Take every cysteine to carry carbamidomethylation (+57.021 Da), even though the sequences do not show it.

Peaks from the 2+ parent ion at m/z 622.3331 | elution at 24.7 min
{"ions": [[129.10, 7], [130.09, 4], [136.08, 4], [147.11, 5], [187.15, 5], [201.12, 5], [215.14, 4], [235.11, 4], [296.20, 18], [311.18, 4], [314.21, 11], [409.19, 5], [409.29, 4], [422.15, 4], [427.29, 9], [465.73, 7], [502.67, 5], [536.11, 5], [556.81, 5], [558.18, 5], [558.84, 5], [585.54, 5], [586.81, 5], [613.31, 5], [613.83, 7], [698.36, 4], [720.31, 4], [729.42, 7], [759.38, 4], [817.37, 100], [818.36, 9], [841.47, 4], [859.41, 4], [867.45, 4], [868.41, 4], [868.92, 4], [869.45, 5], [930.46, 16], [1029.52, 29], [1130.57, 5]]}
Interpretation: ITVLPNAASDDK
Estimated confidence: very high
Alternatives: none
Modified residues: none
Elemental formula: C53H90N14O20
Theoretical neutral mass: 1242.6456 Da
Error: +4.9 ppm
Explained intensity: 70%
Matched peaks: 129.10 y1-H2O; 130.09 y1-NH3; 147.11 y1; 187.15 a2; 215.14 b2; 296.20 b3-H2O; 314.21 b3; 409.19 y8^2+; 409.29 b4-H2O; 427.29 b4; 465.73 y9^2+; 613.31 precursor-H2O^2+; 613.83 precursor-NH3^2+; 720.31 y7; 817.37 y8; 930.46 y9; 1029.52 y10; 1130.57 y11

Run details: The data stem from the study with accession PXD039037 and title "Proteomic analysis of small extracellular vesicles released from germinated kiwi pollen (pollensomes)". The sample was obtained from Actinidia chinensis. Sample conditions: material: extracellular vesicles from pollen; treatment: germinated pollen; medium: germination medium (10% sucrose, boric acid, calcium nitrate). The protease used was trypsin. Spectra were acquired on TripleTOF 6600.